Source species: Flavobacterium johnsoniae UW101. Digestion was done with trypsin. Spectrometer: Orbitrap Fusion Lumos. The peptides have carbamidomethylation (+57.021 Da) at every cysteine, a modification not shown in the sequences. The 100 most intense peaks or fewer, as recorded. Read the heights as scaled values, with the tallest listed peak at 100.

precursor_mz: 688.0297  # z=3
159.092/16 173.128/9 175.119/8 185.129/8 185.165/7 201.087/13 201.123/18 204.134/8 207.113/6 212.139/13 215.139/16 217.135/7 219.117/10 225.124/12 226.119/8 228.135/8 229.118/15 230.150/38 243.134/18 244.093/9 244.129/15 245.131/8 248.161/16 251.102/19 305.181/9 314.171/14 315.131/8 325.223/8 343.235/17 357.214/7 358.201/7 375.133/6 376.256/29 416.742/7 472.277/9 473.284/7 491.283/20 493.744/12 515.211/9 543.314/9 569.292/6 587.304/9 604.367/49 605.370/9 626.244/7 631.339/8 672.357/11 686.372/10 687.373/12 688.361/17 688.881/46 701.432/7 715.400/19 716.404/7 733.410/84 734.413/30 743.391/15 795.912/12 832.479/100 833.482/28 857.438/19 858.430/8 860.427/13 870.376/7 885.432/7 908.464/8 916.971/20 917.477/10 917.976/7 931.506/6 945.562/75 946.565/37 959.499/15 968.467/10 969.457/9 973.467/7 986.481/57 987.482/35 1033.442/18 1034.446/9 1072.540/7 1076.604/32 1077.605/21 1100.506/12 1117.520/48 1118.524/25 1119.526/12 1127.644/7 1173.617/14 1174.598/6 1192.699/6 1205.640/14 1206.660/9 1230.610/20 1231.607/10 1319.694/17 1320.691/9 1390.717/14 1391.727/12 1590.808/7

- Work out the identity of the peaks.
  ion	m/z
y2 +TK	248.161
y3 +K	376.256
y4 +D	491.283
y5 +L	604.367
y6 +Q[Deamidated]	733.410
y7 +V	832.479
y7 2+	416.742
y8 +L	945.562
y9 +M	1076.604
y10 +E	1205.640
y11 +N	1319.694
y12 +A	1390.717
y14 +AE	1590.808
y14 2+	795.912
y15 2+ +E	860.427
y16 2+ +L	916.971
b2 +TK	230.150
b3 +L	343.235
b4 +E	472.277
b5 +A	543.314
b6 +E	672.357
b7 +A	743.391
b8 +N	857.438
b9 +E	986.481
b9 2+	493.744
b10 +M	1117.520
b11 +L	1230.610
y6-H2O	715.400
y6-H2O 2+	358.201
y16-NH3 2+	908.464
b2-H2O	212.139
b3-H2O	325.223
b9-H2O	968.467
b9-NH3	969.457
internal EA	201.087
internal VQ[Deamidated]-CO	201.123
internal LE-CO	215.139
internal LE-H2O	225.124
internal VQ[Deamidated]	229.118
internal LE	243.134
internal NE	244.093
internal DK	244.129
internal ML	245.131
internal LEA	314.171
internal EAN	315.131
internal LDK	357.214
internal NEM	375.133
y5 iso1	605.370
y6-H2O iso1	716.404
y6 iso1	734.413
y7 iso1	833.482
y16 2+ iso1	917.477
y16 2+ iso2	917.976
y8 iso1	946.565
b9 iso1	987.482
y9 iso1	1077.605
b10 iso1	1118.524
b10 iso2	1119.526
b11 iso1	1231.607
y11 iso1	1320.691
y12 iso1	1391.727

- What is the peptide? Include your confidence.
  1. TKLEAEANEMLVQ[Deamidated]LDKTK - near certain, 99%

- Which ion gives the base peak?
  m/z 832.479 represents y7, namely the last 7 residues (VQLDKTK), charge 1+.